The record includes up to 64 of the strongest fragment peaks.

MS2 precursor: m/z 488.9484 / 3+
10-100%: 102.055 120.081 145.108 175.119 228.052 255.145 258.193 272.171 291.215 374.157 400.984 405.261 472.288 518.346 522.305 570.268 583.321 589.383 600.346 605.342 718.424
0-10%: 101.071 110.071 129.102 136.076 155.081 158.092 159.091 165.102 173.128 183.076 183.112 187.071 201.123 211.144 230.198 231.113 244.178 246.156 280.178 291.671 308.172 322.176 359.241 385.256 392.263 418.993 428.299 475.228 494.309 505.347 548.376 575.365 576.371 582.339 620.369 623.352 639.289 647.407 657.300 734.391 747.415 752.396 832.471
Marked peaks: y1 +R at 175.119, y2 +P at 272.171, y3 +I at 385.256, y4 +S at 472.288, y5 +Q at 600.346, y6 +F at 747.415, b1 +[iTRAQ4plex]-L at 258.193, b2 +F at 405.261, b3 +L at 518.346, b4 +A at 589.383, b5 +E at 718.424, y1-NH3 at 158.092, y2-NH3 at 255.145, y5-H2O at 582.339, y5-NH3 at 583.321, y5-H2O++ at 291.671, a1 at 230.198, internal SI-CO at 173.128, internal SI-H2O at 183.112, internal SI at 201.123, internal IP at 211.144, immonium Q at 101.071, immonium E at 102.055, immonium F at 120.081, cleaved tag at 145.108
Sequences that fit:
- [iTRAQ4plex]-LFLAEFQSIPR	secure
Precursor error: -1.7 ppm
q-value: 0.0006
Precursor neutral mass: 1463.823 Da

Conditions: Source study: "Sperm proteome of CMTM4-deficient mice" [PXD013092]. The sample analysed here came from Mus musculus. Experimental condition: material: sperm; itraq mix: Cmtm4 knockout and wild type. Peptides were generated by digestion with trypsin. Spectra were acquired on Q Exactive.